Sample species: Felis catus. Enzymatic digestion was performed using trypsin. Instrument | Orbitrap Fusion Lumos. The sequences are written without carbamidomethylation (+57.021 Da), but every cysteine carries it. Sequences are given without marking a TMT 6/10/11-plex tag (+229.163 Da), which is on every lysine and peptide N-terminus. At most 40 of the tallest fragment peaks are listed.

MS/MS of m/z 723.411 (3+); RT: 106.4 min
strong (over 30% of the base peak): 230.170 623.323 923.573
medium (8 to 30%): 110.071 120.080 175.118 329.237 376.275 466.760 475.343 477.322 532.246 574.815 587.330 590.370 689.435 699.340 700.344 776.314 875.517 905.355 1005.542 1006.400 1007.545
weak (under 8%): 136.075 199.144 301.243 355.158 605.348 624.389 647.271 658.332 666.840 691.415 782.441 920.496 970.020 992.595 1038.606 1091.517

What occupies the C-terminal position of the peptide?
Lysine, i.e. K.

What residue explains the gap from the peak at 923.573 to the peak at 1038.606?
Gap of 115.033 observed, consistent with residue mass 115.027 for asparagine (N) with deamidation.

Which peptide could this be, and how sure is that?
* VFEGNRPTN[Deamidated]SIVFTK: 0.99

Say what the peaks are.
120.080: imm(F), 230.170: intact tag, 301.243: a1+, 329.237: b1+, 376.275: y1+, 466.760: b6++, 477.322: y2+, 605.348: b3+, 623.323: b9++, 624.389: y3+, 658.332: b10-NH3++, 666.840: b10++, 782.441: y12++, 920.496: y14++, 923.573: y6+, 1038.606: y7+

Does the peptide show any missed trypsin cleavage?
No missed cleavages.

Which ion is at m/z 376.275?
m/z: 376.275 | Ion: y1+ | Description: the last residue (K), charge 1+